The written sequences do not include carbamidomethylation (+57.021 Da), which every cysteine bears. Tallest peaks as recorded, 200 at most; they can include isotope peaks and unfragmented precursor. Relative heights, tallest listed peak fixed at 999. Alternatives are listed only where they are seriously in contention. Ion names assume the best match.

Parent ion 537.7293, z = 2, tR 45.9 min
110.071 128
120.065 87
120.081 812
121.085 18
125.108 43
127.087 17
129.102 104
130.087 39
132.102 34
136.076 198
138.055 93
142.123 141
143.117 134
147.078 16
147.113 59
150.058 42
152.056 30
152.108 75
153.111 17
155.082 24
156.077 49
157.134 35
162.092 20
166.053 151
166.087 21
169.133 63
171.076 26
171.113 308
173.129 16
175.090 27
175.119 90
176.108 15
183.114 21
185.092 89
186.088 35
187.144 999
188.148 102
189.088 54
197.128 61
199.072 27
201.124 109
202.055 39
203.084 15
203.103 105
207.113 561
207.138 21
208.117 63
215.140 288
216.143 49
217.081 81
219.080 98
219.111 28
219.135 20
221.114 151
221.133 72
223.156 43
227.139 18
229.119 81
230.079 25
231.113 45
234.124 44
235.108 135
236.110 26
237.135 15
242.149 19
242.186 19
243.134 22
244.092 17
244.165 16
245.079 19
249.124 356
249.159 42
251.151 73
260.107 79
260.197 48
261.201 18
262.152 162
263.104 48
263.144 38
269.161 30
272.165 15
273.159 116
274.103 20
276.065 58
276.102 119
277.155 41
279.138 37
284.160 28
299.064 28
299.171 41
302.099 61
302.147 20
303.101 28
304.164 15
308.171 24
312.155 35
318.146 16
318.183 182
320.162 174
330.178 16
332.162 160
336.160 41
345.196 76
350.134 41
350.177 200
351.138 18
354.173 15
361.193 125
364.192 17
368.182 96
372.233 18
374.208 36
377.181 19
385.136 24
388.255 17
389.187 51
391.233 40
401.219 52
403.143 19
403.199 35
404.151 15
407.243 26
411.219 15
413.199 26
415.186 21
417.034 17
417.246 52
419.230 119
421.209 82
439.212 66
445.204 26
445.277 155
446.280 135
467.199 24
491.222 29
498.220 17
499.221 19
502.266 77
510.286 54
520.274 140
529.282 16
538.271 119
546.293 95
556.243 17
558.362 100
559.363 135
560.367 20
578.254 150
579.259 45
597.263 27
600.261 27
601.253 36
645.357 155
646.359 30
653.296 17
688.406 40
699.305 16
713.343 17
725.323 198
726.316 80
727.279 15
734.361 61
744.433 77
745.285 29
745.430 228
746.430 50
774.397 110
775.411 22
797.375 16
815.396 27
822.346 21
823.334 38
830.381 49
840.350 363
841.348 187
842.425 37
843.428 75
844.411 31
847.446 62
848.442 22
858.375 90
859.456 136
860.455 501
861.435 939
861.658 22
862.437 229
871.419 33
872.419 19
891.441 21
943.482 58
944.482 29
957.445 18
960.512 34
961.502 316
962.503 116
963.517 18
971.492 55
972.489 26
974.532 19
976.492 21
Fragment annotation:
175.119  y1
262.152  y2
377.181  y3
491.222  y4
578.254  y5
725.323  y6
840.350  y7
235.108  b2
350.134  b3
822.346  y7-H2O
207.113  a2
120.081  imm(F)
121.085  imm(F) iso1
208.117  a2 iso1
236.110  b2 iso1
351.138  b3 iso1
579.259  y5 iso1
841.348  y7 iso1
Best match: SFDFSNDSR
How sure: 60%
Measured neutral mass: 1073.444 Da

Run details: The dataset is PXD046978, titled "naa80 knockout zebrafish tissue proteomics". Sampled organism(s): Danio rerio. Recorded for this sample: material: gut; genotype: wild type. The digestion used trypsin. Spectra from Orbitrap Exploris 480, fragmentation method HCD.